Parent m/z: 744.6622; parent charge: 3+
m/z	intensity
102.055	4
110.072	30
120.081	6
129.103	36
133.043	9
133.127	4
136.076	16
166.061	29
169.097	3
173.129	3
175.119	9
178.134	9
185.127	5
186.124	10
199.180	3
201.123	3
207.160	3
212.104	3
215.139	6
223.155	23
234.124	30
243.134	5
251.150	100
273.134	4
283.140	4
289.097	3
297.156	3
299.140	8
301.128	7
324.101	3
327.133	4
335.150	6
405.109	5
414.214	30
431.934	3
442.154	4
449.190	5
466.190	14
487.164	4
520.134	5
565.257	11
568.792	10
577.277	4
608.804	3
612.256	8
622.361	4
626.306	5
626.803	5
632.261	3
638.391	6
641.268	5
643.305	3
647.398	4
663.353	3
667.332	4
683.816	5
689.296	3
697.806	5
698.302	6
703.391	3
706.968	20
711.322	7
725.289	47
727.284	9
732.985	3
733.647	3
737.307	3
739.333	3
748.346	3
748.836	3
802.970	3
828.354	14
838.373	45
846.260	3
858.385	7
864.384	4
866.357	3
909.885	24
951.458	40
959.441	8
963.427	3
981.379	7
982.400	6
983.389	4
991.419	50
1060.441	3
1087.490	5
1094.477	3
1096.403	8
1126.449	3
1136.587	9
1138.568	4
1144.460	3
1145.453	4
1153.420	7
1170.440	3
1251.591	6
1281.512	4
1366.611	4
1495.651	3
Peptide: LHYYC[Carbamidomethyl]EDDGKLLC[Carbamidomethyl]VMC[Carbamidomethyl]R [high, 99%]
Elemental formula: C94H146N26O29S4
Calculated monoisotopic mass: 2230.9632 Da
Mass error: +0.7 ppm
Explained intensity: 69%
From protein: Tripartite motif-containing protein 26 (TRIM26, Q12899)
Protein positions: 109-125
Protein's organism: Homo sapiens
Order not fixed by the main ion series: none
Peak labels:
251.150  b2
991.419  y15^2+
725.289  y5
838.373  y6
951.458  y7
110.072  imm H
414.214  b3
909.885  y14^2+
223.155  a2
706.968  y16^3+
136.076  imm Y
466.190  y3
828.354  y13^2+
565.257  y4
186.124  GK internal
568.792  y9^2+
1136.587  y9
133.043  imm C(cam)
175.119  y1
1096.403  b8
299.140  YY-CO internal
301.128  HY internal
981.379  b7
1153.420  b9
982.400  y15-H2O^2+
698.302  b11^2+ M+1
335.150  y2
1251.591  y10
626.803  y10^2+ M+1
683.816  y11^2+
697.806  b11^2+
641.268  b10^2+
405.109  C[Carbamidomethyl]ED internal
626.306  y10^2+
520.134  C[Carbamidomethyl]EDD internal
577.277  b4
273.134  HY-CO internal
1366.611  y11
487.164  YYC[Carbamidomethyl] internal
102.055  imm E
327.133  YY internal
1281.512  b10
737.307  b5
739.333  y12-H2O^2+
689.296  b11-NH3^2+
324.101  YC[Carbamidomethyl] internal
632.261  b10-H2O^2+
866.357  b6
748.346  y12^2+

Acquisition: The material is from Homo sapiens. Cleavage enzyme: trypsin. Spectra were acquired by HCD fragmentation.